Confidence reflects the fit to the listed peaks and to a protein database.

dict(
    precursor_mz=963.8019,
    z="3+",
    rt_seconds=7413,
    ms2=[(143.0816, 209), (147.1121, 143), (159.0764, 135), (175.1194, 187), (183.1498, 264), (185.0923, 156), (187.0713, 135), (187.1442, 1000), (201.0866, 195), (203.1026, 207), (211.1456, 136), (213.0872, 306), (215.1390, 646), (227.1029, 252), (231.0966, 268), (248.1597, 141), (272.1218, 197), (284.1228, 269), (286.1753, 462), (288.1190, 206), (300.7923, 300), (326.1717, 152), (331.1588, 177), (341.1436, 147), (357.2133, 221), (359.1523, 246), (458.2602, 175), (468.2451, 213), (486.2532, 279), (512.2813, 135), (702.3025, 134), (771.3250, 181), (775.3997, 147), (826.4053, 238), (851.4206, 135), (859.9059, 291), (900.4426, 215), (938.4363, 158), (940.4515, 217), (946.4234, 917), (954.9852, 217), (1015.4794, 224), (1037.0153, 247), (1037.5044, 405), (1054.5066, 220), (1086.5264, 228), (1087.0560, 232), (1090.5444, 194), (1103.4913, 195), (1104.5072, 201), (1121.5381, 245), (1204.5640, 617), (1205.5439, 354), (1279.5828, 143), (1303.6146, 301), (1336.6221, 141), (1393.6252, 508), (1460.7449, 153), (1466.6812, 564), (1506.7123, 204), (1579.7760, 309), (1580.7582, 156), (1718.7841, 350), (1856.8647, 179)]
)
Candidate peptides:
  TLAAEYPSVTNYLYVTYNGQEHDIK	near certain
Modified residues: none
Formula: C131H193N31O43
Calculated monoisotopic mass: 2888.3869 Da
Precursor mass error: -1.0 ppm
Explained intensity: 36%
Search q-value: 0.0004
Taxon: Rattus norvegicus
Measured neutral mass: 2888.384 Da
Peptide ends: one end was not made by the enzyme
Stretches of unproven order: T1-L2, Y6-T10, N11-Y12, G19-E21, H22-I24
Labelled peaks:
* 147.1121 = y1
* 512.2813 = y4
* 826.4053 = y7
* 940.4515 = y8
* 1103.4913 = y9
* 1204.5640 = y10
* 1303.6146 = y11
* 1466.6812 = y12
* 1579.7760 = y13
* 1856.8647 = y15
* 215.1390 = b2
* 286.1753 = b3
* 357.2133 = b4
* 486.2532 = b5
* 468.2451 = b5-H2O
* 187.1442 = a2
* 458.2602 = a5
* 272.1218 = internal AAE

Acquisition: The sample was obtained from Rattus norvegicus. Recorded for this sample: strain: Sprague-Dawley; material: liver; treatment: none (standard diet alone); dose: 0 mg/kg body weight; medium: standard diet; time: 12 weeks. Proteolytic enzyme: trypsin. Instrument = Q Exactive; fragmentation = HCD.